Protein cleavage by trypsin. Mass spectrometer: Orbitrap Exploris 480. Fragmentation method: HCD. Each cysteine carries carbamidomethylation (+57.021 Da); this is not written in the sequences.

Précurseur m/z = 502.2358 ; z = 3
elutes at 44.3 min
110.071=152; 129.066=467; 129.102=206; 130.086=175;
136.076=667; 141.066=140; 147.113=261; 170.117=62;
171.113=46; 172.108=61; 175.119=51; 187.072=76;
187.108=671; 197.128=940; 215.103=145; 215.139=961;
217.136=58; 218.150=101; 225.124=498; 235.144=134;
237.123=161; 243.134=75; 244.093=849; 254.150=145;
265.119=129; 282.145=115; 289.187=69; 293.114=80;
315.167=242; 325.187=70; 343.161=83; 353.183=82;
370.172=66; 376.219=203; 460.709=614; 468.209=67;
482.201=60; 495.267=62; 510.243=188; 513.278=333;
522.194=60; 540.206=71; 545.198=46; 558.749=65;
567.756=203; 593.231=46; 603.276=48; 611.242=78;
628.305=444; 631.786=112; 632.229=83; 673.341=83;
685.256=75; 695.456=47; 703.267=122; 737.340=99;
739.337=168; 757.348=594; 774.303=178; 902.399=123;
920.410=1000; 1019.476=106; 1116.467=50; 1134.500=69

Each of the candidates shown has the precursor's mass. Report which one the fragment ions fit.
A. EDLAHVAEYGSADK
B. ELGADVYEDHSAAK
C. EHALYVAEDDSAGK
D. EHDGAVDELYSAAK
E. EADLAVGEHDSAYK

Choice B, ELGADVYEDHSAAK. The counts of b and y ions that match are 1 for A, 16 for B, 1 for C, 4 for D and 1 for E.

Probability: 99%
Ion assignments:
imm. H 110.071
int GA 129.066
y1-H2O+ 129.102
y1-NH3+ 130.086
imm. Y 136.076
y1+ 147.113
int LG 171.113
int AD 187.072
int DV-CO 187.108
int DV 215.103
a2+ 215.139
y2+ 218.150
b2-H2O+ 225.124
b2+ 243.134
int GAD 244.093
int YE-CO 265.119
b3-H2O+ 282.145
y3+ 289.187
int YE 293.114
int GADV 343.161
b4-H2O+ 353.183
y7-H2O++ 370.172
y4+ 376.219
y8++ 460.709
b5-H2O+ 468.209
y5-H2O+ 495.267
y9++ 510.243
y5+ 513.278
int YEDH 545.198
y10-H2O++ 558.749
y10++ 567.756
y11++ 603.276
y6+ 628.305
y12++ 631.786
y7-H2O+ 739.337
y7+ 757.348
y8-H2O+ 902.399
y8+ 920.410
y9+ 1019.476
y10+ 1134.500